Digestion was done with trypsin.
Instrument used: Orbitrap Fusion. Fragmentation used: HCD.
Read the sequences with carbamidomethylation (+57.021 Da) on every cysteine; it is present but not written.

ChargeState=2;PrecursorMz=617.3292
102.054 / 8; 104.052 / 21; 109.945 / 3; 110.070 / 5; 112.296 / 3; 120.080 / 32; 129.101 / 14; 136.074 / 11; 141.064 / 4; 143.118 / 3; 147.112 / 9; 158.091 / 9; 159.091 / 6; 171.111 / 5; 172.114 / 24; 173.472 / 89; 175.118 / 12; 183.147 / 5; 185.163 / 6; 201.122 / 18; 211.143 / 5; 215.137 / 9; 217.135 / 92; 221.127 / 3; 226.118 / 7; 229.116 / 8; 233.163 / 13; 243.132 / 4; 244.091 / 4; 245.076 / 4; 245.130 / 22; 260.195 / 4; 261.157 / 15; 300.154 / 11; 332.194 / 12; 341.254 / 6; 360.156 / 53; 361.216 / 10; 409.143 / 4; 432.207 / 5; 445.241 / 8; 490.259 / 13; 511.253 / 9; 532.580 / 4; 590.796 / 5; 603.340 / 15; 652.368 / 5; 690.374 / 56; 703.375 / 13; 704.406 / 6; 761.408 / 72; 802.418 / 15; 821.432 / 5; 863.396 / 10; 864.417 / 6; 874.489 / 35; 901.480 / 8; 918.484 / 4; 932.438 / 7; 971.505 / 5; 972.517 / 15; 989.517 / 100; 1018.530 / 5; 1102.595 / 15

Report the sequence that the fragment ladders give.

With m/z 617.3292 and charge 2+, the precursor has a neutral mass of 1232.644 Da.

The y-ion series, read from the C-terminus, with a start of 19.018 (water plus a proton):
y1 175.118: +156.100 = R
y(n) 361.216: +186.098 = maybe W, or S + V; order not shown
y(n) 490.259: +129.043 = E
y(n) 603.340: +113.081 = L/I
y(n) 690.374: +87.034 = S
y(n) 761.408: +71.034 = A
y(n) 874.489: +113.081 = L/I
y(n) 989.517: +115.028 = D
y(n) 1102.595: +113.078 = L/I
Difference between MH+ and the last y ion: 131.06 = M

b-ion ladder, read starting at the N-terminus, from a single proton (1.007):
b2 245.130: +244.123 = maybe F + P, or L/I + M; order not shown
b3 360.156: +115.026 = D

Partial sequence: MLDLASLE(186.098 Da)R. I and L are not distinguished.

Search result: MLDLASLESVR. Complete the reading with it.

The gap of 186.098 is SV, calculated 186.100.
Peptide mass: 1232.643 Da (calculated).

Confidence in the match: 99%
Matched peaks: 989.52 (y9), 217.14 (a2), 761.41 (y7), 690.37 (y6), 360.16 (b3), 874.49 (y8), 245.13 (b2), 104.05 (Imm-M), 201.12 (internal SL), 1102.60 (y10), 603.34 (y5), 490.26 (y4), 175.12 (y1), 300.15 (internal DLA), 361.22 (y3), 158.09 (y1-NH3), 215.14 (internal LE-CO), 102.05 (Imm-E), 229.12 (internal LD), 971.51 (y9-H2O), 243.13 (internal LE)